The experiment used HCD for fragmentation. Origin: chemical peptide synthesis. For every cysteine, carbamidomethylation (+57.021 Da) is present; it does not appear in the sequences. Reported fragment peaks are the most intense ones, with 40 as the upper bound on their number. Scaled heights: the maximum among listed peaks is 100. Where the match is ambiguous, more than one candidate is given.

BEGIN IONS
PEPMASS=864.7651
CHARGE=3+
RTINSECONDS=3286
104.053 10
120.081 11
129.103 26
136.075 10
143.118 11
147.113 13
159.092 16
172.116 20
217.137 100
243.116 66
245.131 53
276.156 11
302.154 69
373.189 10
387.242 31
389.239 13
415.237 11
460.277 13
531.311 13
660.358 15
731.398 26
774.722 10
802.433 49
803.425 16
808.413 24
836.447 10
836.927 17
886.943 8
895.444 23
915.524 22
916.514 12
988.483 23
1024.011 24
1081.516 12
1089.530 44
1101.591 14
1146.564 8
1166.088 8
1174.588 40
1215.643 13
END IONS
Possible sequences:
1. MLGIMAWNATCKNWLAAEAALEK | 0.99
Elemental formula: C115H182N30O32S3
Error: +1.4 ppm
Bonds covered: 18 of 22
Measured neutral mass: 2591.273 Da
Peak assignments: 104.05 imm M; 129.10 y1-H2O; 147.11 y1; 159.09 imm W; 217.14 a2; 245.13 b2; 276.16 y2; 302.15 b3; 373.19 int. GIMA; 387.24 a4; 389.24 y3; 415.24 b4; 460.28 y4; 531.31 y5; 660.36 y6; 731.40 y7; 802.43 y8; 886.94 y16-NH3++; 895.44 y16++; 915.52 y9; 988.48 b9; 1024.01 y18++; 1089.53 b10; 1101.59 y10; 1166.09 y21-NH3++; 1174.59 y21++; 1215.64 y11